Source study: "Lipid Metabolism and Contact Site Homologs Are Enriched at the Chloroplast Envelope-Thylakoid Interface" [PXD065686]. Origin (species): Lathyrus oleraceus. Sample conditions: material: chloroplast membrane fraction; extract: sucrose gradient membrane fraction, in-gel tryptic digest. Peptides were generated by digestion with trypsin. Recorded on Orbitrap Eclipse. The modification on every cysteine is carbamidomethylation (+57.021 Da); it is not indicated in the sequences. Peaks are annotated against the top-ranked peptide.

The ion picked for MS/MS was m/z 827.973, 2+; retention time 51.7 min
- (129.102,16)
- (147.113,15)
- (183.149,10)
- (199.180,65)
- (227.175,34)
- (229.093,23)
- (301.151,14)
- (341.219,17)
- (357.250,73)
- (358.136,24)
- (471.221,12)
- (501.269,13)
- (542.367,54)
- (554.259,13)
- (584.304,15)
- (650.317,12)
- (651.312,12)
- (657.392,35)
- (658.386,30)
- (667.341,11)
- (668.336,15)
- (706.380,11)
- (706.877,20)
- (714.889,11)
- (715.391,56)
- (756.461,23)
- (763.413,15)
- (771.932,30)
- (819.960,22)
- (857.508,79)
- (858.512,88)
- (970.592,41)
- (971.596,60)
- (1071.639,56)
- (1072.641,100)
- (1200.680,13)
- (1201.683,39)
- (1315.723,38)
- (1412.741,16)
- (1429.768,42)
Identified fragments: 129.102 [y1-H2O], 147.113 [y1], 199.180 [a2], 227.175 [b2], 229.093 [int(NN)], 301.151 [int(DGK)], 341.219 [b3], 357.250 [y3], 358.136 [int(NNE)], 471.221 [int(LNNE)], 542.367 [y5], 584.304 [b5], 657.392 [y6], 667.341 [b6-H2O], 706.380 [y13-NH3++], 714.889 [y13++], 756.461 [y7], 857.508 [y8], 970.592 [y9], 1071.639 [y10], 1200.680 [y11]
Matches:
1) ILNNETITVDGKPIK	0.99
Modified residues: none
Formula: C73H127N19O24
Calculated monoisotopic mass: 1653.9301 Da
Share of listed intensity explained: 50%
Bond coverage: 11 of 14
Order not shown by the fragments: G11-K12, P13-I14